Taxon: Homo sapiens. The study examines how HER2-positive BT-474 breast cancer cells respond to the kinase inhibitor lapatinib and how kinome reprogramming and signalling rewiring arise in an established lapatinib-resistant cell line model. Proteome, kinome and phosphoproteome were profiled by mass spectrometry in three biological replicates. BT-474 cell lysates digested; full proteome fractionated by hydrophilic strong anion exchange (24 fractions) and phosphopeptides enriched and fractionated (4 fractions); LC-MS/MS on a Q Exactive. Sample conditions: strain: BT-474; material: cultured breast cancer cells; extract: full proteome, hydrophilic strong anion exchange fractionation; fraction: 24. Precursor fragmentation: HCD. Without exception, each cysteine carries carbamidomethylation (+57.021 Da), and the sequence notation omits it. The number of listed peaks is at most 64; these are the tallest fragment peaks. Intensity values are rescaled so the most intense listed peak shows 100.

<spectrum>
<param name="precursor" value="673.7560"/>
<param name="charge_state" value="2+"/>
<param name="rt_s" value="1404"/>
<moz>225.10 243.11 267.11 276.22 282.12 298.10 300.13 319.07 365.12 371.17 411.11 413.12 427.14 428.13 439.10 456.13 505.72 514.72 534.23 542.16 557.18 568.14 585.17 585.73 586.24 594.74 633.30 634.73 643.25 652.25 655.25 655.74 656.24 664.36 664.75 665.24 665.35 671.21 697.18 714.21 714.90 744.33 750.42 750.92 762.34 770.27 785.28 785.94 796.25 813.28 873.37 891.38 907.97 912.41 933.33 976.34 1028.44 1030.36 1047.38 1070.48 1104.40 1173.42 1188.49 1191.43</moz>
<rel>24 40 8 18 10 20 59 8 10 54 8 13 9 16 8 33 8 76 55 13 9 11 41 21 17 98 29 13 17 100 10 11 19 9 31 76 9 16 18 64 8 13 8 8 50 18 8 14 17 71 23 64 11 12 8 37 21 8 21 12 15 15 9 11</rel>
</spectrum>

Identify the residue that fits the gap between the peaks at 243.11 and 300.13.
A residue mass of 57.02, that of glycine (G), matches the observed gap of 57.02.

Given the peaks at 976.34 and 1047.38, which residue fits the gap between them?
The separation is 71.04, consistent with alanine (A) at residue mass 71.04.

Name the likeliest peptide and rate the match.
(+43.01)-DCHEEVYAGSH, probability 0.99

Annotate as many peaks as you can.
m/z 594.74: y(10)++
m/z 665.24: parent-NH3++
m/z 514.72: y(9)++
m/z 813.28: b(6)
m/z 891.38: y(8)
m/z 714.21: b(5)
m/z 300.13: y(3)
m/z 534.23: y(5)
m/z 371.17: y(4)
m/z 762.34: y(7)
m/z 585.17: b(4)
m/z 243.11: y(2)
m/z 976.34: b(7)
m/z 456.13: b(3)
m/z 664.75: parent-H2O++
m/z 633.30: y(6)
m/z 225.10: y(2)-H2O
m/z 873.37: y(8)-H2O
m/z 585.73: y(10)-H2O++
m/z 1028.44: y(9)
m/z 1047.38: b(8)
m/z 298.10: internal CH
m/z 428.13: a(3)
m/z 1173.42: b(10)-H2O
m/z 1104.40: b(9)
m/z 744.33: y(7)-H2O
m/z 1191.43: b(10)
m/z 282.12: y(3)-H2O
m/z 427.14: internal CHE
m/z 557.18: a(4)
m/z 319.07: b(2)
m/z 505.72: y(9)-H2O++
m/z 267.11: internal HE

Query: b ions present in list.
b2, b3, b4, b5, b6, b7, b8, b9 and b10.

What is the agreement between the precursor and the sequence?
The expected m/z is 673.7569, making the error -1.4 ppm.

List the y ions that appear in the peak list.
y2, y3, y4, y5, y6, y7, y8, y9 and y10.